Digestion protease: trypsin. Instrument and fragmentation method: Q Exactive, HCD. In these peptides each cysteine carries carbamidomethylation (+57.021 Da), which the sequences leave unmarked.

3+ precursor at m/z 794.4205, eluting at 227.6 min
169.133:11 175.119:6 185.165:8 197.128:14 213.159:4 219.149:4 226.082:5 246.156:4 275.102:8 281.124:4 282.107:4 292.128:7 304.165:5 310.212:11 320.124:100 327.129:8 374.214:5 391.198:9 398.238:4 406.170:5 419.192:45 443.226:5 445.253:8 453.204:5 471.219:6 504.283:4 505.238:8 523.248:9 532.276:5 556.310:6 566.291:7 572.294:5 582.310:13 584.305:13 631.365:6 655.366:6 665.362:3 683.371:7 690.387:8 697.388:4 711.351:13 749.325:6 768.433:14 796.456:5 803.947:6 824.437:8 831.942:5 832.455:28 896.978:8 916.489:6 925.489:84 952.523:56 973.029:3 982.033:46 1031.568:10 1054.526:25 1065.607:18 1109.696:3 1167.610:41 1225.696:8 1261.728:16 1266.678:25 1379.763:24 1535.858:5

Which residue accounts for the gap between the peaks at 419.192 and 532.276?
Spacing 113.084 -> leucine or isoleucine (L/I), residue mass 113.084.

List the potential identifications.
DGFVIGEGAGVLVLETLEHAQAR (99%)

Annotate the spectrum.
  175.12 y1
  185.17 internal-VI-CO
  213.16 internal-VI
  246.16 y2
  292.13 a3
  304.17 internal-GFV
  320.12 b3
  374.21 y3
  391.20 a4
  419.19 b4
  445.25 y4
  504.28 a5
  532.28 b5
  582.31 y5
  584.31 y10²⁺
  690.39 y12²⁺
  711.35 y6
  768.43 y14²⁺
  803.95 y15²⁺
  824.44 y7
  832.46 y16²⁺
  896.98 y17²⁺
  916.49 y18-H2O²⁺
  925.49 y8
  973.03 y19-H2O²⁺
  982.03 y19²⁺
  1031.57 y20²⁺
  1054.53 y9
  1167.61 y10
  1266.68 y11
  1379.76 y12
  1535.86 y14